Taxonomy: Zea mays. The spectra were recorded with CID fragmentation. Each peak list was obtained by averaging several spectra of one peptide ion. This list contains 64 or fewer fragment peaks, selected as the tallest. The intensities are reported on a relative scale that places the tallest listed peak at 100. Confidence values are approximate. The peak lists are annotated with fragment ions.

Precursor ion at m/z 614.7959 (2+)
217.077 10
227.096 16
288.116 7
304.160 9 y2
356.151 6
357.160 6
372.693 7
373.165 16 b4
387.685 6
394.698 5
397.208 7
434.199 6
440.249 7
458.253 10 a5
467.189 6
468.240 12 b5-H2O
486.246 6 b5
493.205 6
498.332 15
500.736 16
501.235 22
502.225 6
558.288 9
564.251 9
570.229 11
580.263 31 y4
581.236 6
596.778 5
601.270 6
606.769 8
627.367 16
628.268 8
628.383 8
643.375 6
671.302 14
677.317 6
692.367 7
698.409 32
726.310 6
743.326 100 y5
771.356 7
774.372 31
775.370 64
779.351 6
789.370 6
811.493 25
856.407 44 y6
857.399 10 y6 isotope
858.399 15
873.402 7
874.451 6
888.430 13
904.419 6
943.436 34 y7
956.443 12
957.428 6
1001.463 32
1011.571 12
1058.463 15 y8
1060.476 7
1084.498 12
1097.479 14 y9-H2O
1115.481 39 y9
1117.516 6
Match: LGDSIYFEER (secure, 99%)
Molecular formula: C55H81N13O19 | Bonds covered: 7 of 9 | Order not shown by the fragments: F7-E8, E9-R10